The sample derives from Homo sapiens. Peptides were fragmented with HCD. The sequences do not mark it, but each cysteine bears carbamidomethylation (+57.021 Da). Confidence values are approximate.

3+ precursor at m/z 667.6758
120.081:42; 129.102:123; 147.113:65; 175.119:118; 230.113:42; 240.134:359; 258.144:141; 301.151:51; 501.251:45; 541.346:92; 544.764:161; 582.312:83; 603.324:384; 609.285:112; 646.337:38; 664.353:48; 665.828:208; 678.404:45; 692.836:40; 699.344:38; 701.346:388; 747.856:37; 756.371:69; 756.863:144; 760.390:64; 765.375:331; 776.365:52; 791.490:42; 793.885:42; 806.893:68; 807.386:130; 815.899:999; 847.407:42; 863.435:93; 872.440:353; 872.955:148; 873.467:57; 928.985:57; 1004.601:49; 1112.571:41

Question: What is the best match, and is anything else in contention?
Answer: GSLLTQALESHAEGFRER
Estimated confidence: confident, 99%
Close rivals: n/a

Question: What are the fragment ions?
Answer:
* 120.081 = F immonium
* 175.119 = y1
* 230.113 = TQ internal
* 240.134 = b3-H2O
* 258.144 = b3
* 301.151 = TQA internal
* 501.251 = y8++
* 544.764 = y9++
* 609.285 = y10++
* 646.337 = y5-H2O
* 664.353 = y5
* 665.828 = y11++
* 692.836 = y12-NH3++
* 701.346 = y12++
* 756.371 = y13-H2O++
* 756.863 = y13-NH3++
* 765.375 = y13++
* 776.365 = y6-NH3
* 806.893 = y14-H2O++
* 807.386 = y14-NH3++
* 815.899 = y14++
* 847.407 = y7-NH3
* 863.435 = y15-H2O++
* 872.440 = y15++
* 928.985 = y16++